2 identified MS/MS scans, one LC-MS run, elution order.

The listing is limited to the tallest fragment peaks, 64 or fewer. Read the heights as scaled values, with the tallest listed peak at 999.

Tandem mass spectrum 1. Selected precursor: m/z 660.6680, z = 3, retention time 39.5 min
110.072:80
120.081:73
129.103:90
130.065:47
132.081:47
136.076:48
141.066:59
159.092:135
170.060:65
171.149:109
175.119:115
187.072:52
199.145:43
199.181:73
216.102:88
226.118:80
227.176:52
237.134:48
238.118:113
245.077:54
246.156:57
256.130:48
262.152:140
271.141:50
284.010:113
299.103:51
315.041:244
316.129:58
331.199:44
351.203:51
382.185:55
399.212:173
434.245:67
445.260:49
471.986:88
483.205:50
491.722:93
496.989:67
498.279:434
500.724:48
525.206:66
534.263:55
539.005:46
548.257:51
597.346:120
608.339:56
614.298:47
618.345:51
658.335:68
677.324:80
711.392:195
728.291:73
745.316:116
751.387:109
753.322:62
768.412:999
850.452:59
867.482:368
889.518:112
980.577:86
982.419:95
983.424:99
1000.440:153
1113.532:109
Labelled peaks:
  175.119 y1 +R
  262.152 y2 +S
  399.212 y3 +H
  498.279 y4 +V
  597.346 y5 +V
  711.392 y6 +N
  768.412 y7 +G
  867.482 y8 +V
  434.245 y8++
  618.345 y12++
  316.129 b2 +WE
  745.316 b6
  1000.440 b9 +PGT
  500.724 b9++
  1113.532 b10 +L
  382.185 y3-NH3
  751.387 y7-NH3
  850.452 y8-NH3
  728.291 b6-NH3
  491.722 b9-H2O++
  548.257 b10-H2O++
  171.149 VV-CO internal
  187.072 DA internal
  199.145 VV internal
  226.118 APG internal
  237.134 VH internal
  238.118 PGT-H2O internal
  245.077 ED internal
  256.130 PGT internal
  271.141 VGN internal
  110.072 imm. H
  159.092 imm. W
What it could be:
* WEDKDAPGTLVGNVVHSR: 99%
Modified residues: none

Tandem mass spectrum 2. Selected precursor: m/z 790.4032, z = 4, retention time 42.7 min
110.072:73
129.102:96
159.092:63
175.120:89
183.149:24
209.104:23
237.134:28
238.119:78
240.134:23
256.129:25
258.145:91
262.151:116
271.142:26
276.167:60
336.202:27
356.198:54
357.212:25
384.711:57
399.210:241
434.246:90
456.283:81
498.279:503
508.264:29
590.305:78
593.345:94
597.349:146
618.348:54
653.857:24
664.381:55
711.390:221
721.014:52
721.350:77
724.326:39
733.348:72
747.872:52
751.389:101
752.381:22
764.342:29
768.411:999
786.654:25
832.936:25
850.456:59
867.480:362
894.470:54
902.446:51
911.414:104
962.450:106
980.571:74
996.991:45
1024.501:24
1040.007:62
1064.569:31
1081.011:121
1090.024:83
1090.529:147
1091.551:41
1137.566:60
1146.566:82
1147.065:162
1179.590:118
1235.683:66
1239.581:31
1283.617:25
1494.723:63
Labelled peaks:
  175.120 y1 +R
  262.151 y2 +S
  399.210 y3 +H
  498.279 y4 +V
  597.349 y5 +V
  711.390 y6 +N
  356.198 y6++
  768.411 y7 +G
  384.711 y7++
  867.480 y8 +V
  434.246 y8++
  980.571 y9 +L
  1235.683 y12 +PGT
  618.348 y12++
  653.857 y13++ +A
  832.936 y16++ +DKD
  1283.617 y24++
  258.145 b2 +KE
  357.212 b3 +V
  456.283 b4 +V
  593.345 b5 +H
  664.381 b6 +A
  894.470 b8 +TE
  1064.569 b10 +GL
  1179.590 b11 +D
  590.305 b11++
  1494.723 b13 +WE
  747.872 b13++
  962.450 b17++
  1090.024 b20++ +PGT
  1146.566 b21++ +L
  751.389 y7-NH3
  850.456 y8-NH3
  1239.581 y23-NH3++
  240.134 b2-H2O
  1081.011 b20-H2O++
  1137.566 b21-H2O++
  209.104 HA internal
  237.134 VH internal
  238.119 PGT-H2O internal
  256.129 PGT internal
  271.142 VGN internal
  336.202 VVH internal
  110.072 imm. H
  159.092 imm. W
  1090.529 b20++ iso1
  1147.065 b21++ iso1
What it could be:
* KEVVHATEGLDWEDKDAPGTLVGNVVHSR: 99%
Modified residues: none

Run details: Origin (species): Homo sapiens. Tandem mass spectra were obtained by HCD.